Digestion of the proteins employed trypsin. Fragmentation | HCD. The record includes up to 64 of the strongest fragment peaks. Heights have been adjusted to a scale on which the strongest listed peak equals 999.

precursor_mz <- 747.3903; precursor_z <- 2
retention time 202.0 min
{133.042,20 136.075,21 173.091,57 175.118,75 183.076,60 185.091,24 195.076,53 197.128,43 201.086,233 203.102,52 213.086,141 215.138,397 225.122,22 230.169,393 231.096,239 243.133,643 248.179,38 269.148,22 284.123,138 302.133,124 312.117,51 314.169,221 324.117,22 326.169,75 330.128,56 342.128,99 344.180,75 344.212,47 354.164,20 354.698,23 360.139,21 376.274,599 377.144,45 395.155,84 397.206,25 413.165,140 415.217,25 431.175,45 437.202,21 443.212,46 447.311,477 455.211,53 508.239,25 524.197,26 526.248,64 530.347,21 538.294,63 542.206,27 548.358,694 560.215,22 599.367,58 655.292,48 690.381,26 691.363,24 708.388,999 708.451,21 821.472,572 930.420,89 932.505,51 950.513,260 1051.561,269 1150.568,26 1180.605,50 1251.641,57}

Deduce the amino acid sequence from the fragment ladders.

The precursor has m/z 747.3903 and charge 2+, which gives a neutral mass of 1492.766 Da.

y ions: C-terminus first, starting mass water plus a proton (19.018):
y1 376.274: +357.256 = K(+229.16)
y2 447.311: +71.037 = A
y3 548.358: +101.047 = T
y4 708.388: +160.030 = C(+57.02)
y5 821.472: +113.084 = L/I
y6 950.513: +129.041 = E
y7 1051.561: +101.048 = T
y8 1180.605: +129.044 = E
y9 1251.641: +71.036 = A
From the final y ion to the full peptide (MH+): 242.13 = a mass that would fit E + L/I

b series, read from the N-terminus, beginning at a proton (1.007):
b2 243.133: +242.126 = a mass that would fit E + L/I
b3 314.169: +71.036 = A
b4 443.212: +129.043 = E

Putting the steps together: [gap 242.126]AETELC[Carbamidomethyl]TAK[TMT6plex]. This is not a full sequence. I and L are not distinguished.

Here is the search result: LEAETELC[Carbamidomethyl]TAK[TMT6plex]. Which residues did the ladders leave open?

242.126 Da is LE, whose residues add up to 242.127.
Total: 1492.765 Da calculated, 1492.766 Da from the precursor.

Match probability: 99%
Peak labels: 133.042 -> imm C(cam), 173.091 -> internal-TA, 183.076 -> internal-EA-18, 201.086 -> internal-EA, 203.102 -> internal-ET-28, 213.086 -> internal-ET-18, 215.138 -> a2, 225.122 -> b2-18, 230.169 -> cleaved tag, 231.096 -> internal-ET, 243.133 -> b2, 284.123 -> internal-AET-18, 302.133 -> internal-AET, 312.117 -> internal-EAE-18, 314.169 -> b3, 326.169 -> internal-TEL-18, 330.128 -> internal-EAE, 342.128 -> internal-ETE-18, 344.180 -> internal-TEL, 360.139 -> internal-ETE, 376.274 -> y1, 415.217 -> a4, 431.175 -> internal-EAET, 443.212 -> b4, 447.311 -> y2, 526.248 -> b5-18, 530.347 -> y3-18, 548.358 -> y3, 655.292 -> b6-18, 690.381 -> y4-18, 691.363 -> y4-17, 708.388 -> y4, 821.472 -> y5, 932.505 -> y6-18, 950.513 -> y6, 1051.561 -> y7, 1180.605 -> y8, 1251.641 -> y9